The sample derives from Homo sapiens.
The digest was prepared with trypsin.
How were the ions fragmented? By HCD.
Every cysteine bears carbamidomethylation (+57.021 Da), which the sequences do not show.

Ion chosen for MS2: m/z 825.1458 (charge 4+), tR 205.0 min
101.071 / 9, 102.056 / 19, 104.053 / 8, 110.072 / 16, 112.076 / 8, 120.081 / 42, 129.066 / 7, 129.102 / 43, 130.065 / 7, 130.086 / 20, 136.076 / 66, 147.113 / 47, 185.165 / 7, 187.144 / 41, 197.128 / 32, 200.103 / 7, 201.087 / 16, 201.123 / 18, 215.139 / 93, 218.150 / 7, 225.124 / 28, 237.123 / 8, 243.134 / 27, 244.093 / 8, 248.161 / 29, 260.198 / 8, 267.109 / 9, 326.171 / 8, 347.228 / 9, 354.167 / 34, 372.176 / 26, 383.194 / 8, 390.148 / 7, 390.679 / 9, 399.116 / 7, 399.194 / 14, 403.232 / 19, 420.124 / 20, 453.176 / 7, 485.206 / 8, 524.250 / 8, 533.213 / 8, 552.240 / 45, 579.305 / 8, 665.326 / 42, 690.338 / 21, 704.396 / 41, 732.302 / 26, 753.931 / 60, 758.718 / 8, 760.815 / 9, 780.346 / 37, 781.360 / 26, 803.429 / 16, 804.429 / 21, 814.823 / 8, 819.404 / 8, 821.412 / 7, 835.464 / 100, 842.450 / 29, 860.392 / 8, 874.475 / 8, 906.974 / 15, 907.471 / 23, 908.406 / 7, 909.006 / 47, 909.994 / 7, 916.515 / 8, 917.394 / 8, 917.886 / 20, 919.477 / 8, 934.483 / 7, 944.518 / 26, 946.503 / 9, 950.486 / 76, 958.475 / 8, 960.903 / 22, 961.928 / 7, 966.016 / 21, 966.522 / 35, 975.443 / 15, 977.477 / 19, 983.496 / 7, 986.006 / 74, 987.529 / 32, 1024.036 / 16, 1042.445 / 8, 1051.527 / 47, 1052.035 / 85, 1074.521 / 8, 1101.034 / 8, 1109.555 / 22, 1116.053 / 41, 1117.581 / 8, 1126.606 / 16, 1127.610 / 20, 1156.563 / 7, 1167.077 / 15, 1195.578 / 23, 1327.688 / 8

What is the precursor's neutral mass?
Result 3296.554 Da; calc: (m/z − 1.00728) × 4.

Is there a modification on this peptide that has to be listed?
No modification to report.

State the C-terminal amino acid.
The residue is lysine (K).

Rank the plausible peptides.
ADEHVIDQGDDGDNFYVIERGTYDILVTK (prob. 0.99)

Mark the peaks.
101.071 -> immonium Q | 102.056 -> immonium E | 110.072 -> immonium H | 120.081 -> immonium F | 129.102 -> y(1)-H2O | 130.086 -> y(1)-NH3 | 136.076 -> immonium Y | 147.113 -> y(1) | 248.161 -> y(2) | 347.228 -> y(3) | 390.679 -> b(7)++ | 453.176 -> b(4) | 524.250 -> a(5) | 552.240 -> b(5) | 665.326 -> b(6) | 704.396 -> y(12)++ | 753.931 -> y(13)++ | 780.346 -> b(7) | 814.823 -> b(15)++ | 835.464 -> y(14)++ | 908.406 -> b(8) | 909.006 -> y(15)++ | 966.016 -> y(16)++ | 966.522 -> y(16)++ 13C | 1052.035 -> y(18)++ | 1101.034 -> y(19)-NH3++ | 1109.555 -> y(19)++ | 1167.077 -> y(20)++ | 1195.578 -> y(21)++

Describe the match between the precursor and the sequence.
Since the calculated m/z is 825.1441, the error works out to +2.0 ppm.